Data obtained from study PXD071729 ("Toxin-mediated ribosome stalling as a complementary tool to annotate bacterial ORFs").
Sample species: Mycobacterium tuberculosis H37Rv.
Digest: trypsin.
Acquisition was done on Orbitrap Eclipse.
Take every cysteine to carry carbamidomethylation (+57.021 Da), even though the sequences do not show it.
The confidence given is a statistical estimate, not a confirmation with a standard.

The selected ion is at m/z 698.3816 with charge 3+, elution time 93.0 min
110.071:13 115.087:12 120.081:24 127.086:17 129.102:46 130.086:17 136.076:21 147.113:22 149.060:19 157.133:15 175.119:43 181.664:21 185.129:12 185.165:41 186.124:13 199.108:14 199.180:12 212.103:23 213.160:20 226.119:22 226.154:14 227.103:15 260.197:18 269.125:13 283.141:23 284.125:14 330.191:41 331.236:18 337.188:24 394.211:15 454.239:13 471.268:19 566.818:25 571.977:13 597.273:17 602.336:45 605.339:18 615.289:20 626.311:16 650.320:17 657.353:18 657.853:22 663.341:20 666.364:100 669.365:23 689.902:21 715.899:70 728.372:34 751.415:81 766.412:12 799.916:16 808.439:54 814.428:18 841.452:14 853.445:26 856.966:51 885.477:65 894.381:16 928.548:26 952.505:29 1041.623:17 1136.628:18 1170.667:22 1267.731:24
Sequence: [Gln->pyro-Glu]-QVLGPNAVQAGSLNRPGYLR, almost certain, 99%
Modifications: cyclisation to pyroglutamate on the N-terminus
Chemical formula: C92H149N29O27
Taxon: Mycobacterium tuberculosis
Peaks accounted for: 175.119 [y1]; 605.339 [y5]; 566.818 [y10++]; 602.336 [y11++]; 666.364 [y12++]; 715.899 [y13++]; 751.415 [y14++]; 808.439 [y15++]; 856.966 [y16++]; 885.477 [y17++]; 657.353 [y12-H2O++]; 657.853 [y12-NH3++]; 185.165 [internal VL-CO]; 212.103 [internal PN]; 213.160 [internal VL]; 269.125 [internal GPN]; 283.141 [internal PNA]; 471.268 [internal SLNR]; 136.076 [Imm-Y]
Likely interfering peptide: KPEIAEANVLALK [z=2] - 147.113 [y1]; 226.154 [b2]; 260.197 [y2]; 331.236 [y3]; 853.445 [b8]; 928.548 [y9]; 1136.628 [b11]; 1267.731 [y12]